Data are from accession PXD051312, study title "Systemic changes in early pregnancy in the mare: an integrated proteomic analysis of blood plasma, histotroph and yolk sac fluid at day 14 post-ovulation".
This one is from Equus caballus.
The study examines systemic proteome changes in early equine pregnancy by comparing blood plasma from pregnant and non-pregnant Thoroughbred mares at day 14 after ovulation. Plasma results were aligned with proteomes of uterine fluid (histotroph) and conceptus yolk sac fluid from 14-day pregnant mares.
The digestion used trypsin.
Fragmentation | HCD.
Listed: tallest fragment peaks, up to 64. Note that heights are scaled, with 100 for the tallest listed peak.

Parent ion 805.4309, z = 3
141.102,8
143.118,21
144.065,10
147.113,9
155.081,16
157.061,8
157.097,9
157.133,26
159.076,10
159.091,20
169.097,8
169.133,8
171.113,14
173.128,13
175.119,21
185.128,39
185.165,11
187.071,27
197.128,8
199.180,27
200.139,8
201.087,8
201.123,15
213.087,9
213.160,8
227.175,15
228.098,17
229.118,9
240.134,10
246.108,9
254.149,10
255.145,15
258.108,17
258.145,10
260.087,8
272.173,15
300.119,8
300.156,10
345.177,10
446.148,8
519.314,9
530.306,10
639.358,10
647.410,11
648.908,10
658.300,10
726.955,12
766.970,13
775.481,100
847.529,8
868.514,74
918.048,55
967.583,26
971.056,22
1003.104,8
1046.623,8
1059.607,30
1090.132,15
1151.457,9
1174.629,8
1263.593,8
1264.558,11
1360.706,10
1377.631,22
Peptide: IAVGSDADLVIWDPDSIKTISAK
Reliability: 0.90
Mods: none
Monoisotopic mass: 2413.2741 Da
Backbone bonds with an ion: 8 of 22
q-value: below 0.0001
Protein match: Dihydropyrimidinase-related protein 2 (DPYSL2, A0A9L0SPS8)
Location: 506-528
Matched peaks: 147.11 is y1, 519.31 is y5, 647.41 is y6, 847.53 is y8, 1059.61 is y10, 530.31 is y10(2+), 1174.63 is y11, 1360.71 is y12, 185.13 is b2, 200.14 is y2-18, 201.12 is y2-17, 157.13 is a2, 159.09 is immonium W